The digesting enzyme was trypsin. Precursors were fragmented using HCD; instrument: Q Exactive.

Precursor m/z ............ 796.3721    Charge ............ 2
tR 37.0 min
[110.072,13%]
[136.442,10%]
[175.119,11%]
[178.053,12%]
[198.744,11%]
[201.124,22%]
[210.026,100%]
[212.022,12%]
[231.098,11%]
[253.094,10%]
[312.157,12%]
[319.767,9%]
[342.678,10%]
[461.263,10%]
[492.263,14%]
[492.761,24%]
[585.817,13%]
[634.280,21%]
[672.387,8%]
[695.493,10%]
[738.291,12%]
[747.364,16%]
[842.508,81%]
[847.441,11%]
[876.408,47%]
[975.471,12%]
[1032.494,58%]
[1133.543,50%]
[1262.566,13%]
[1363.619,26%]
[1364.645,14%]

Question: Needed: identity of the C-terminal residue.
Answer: R = arginine.

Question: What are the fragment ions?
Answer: 175.119 = y1; 634.280 = y5; 747.364 = y6; 876.408 = y7; 975.471 = y8; 1032.494 = y9; 1133.543 = y10; 1262.566 = y11; 1363.619 = y12; 312.157 = b3-18; 201.124 = a2; 231.098 = internal-TE

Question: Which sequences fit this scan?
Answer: EVTETGVELSNEER, probability 0.99